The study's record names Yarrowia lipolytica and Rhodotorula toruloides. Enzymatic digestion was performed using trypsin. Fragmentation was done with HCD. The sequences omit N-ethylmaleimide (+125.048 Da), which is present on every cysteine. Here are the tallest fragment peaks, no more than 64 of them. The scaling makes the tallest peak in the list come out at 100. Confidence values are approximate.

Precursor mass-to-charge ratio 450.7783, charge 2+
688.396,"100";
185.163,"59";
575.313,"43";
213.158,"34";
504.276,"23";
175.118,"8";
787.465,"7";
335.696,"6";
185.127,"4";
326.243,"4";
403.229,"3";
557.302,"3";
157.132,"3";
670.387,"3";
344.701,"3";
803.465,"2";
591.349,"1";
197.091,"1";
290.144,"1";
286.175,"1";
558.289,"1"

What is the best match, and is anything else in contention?
LVIATLDR, 0.99

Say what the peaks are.
- 157.132: int(IA-CO)
- 175.118: y1
- 185.127: int(IA)
- 185.163: a2
- 213.158: b2
- 286.175: int(IAT)
- 290.144: y2
- 326.243: b3
- 335.696: y6-H2O 2+
- 344.701: y6 2+
- 403.229: y3
- 504.276: y4
- 557.302: y5-H2O
- 558.289: y5-NH3
- 575.313: y5
- 670.387: y6-H2O
- 688.396: y6
- 787.465: y7